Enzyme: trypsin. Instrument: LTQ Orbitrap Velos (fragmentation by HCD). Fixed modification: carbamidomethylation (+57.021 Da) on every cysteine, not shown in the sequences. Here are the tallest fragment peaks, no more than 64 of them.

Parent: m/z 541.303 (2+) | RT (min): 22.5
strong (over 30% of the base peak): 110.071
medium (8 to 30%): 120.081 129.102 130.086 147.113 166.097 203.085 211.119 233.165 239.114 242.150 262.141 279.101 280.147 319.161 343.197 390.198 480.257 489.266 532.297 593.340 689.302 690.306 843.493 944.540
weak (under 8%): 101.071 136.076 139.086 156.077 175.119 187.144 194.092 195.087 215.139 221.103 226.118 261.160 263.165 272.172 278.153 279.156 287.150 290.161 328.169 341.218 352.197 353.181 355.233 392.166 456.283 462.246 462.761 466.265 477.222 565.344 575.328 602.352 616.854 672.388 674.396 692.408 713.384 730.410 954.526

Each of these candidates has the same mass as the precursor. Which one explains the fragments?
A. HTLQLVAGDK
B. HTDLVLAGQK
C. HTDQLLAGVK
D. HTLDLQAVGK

HTLQLVAGDK, listed as A. Per candidate, the matched b and y ions number 14 for A, 4 for B, 5 for C and 7 for D.

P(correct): 0.99
Interpreted peaks: 101.071 [immonium Q] | 110.071 [immonium H] | 129.102 [y1-H2O+] | 130.086 [y1-NH3+] | 147.113 [y1+] | 187.144 [int TL-CO] | 211.119 [a2+] | 215.139 [int TL] | 221.103 [b2-H2O+] | 239.114 [b2+] | 242.150 [int LQ] | 262.141 [y2+] | 319.161 [y3+] | 341.218 [int QLV] | 343.197 [int TLQ] | 352.197 [b3+] | 355.233 [int LQL] | 390.198 [y4+] | 456.283 [int TLQL] | 462.246 [b4-H2O+] | 480.257 [b4+] | 489.266 [y5+] | 532.297 [precursor-H2O++] | 565.344 [a5+] | 575.328 [b5-H2O+] | 593.340 [b5+] | 602.352 [y6+] | 674.396 [b6-H2O+] | 692.408 [b6+] | 713.384 [y7-NH3+] | 730.410 [y7+] | 843.493 [y8+] | 944.540 [y9+]